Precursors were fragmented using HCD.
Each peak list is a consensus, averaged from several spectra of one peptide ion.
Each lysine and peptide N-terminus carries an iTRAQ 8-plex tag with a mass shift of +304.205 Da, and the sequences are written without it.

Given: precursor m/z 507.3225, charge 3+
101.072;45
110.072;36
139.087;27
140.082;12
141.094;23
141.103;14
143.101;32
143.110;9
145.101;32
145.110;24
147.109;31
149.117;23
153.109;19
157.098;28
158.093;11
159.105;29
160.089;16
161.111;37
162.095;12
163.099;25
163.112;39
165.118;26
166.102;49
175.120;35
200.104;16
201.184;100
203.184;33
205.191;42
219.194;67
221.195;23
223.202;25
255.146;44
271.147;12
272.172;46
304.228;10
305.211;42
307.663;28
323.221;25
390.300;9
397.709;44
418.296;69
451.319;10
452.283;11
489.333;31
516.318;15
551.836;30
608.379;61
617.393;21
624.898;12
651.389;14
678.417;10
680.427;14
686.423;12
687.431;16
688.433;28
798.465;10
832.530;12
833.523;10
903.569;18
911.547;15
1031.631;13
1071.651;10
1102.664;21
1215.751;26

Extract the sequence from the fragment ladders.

The uncharged mass of the precursor at m/z 507.3225 (3+) is 1518.946 Da.

y series, reading in from the C-terminus, initial value water plus a proton (19.018):
y1 175.120: +156.102 = R
y2 272.172: +97.052 = P
y4 832.530: +560.358 = maybe K(+304.21) + Q; order not shown
y5 903.569: +71.039 = A
y6 1031.631: +128.062 = Q
y7 1102.664: +71.033 = A
Between the last y ion and the whole peptide (MH+): 417.29 = L/I with the terminal +304.21

b series | from N-terminus | start H+ (1.007):
b1 418.296: +417.289 = L/I with the terminal +304.21
b2 489.333: +71.037 = A
b3 617.393: +128.060 = Q
b4 688.433: +71.040 = A

The steps fix LAQA<gap 560.358>PR, where a mass stands for residues that they leave open. I and L are not distinguished.

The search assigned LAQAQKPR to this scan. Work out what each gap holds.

- QK[+304.2054]: calculated 560.359, observed 560.358
Peptide mass: 1518.946 Da (calculated).

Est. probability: 0.99
Assigned peaks: Q immonium 101.072 | y1-NH3 158.093 | y1 175.120 | y2-NH3 255.146 | y2 272.172 | whole tag 305.211 | a1 390.300 | b1 418.296 | y5 2+ 452.283 | b2 489.333 | y6 2+ 516.318 | y7 2+ 551.836 | b3 617.393 | b6 2+ 624.898 | b4 688.433 | y4 832.530 | y4 iso1 833.523 | y5 903.569 | y6 1031.631 | y7 1102.664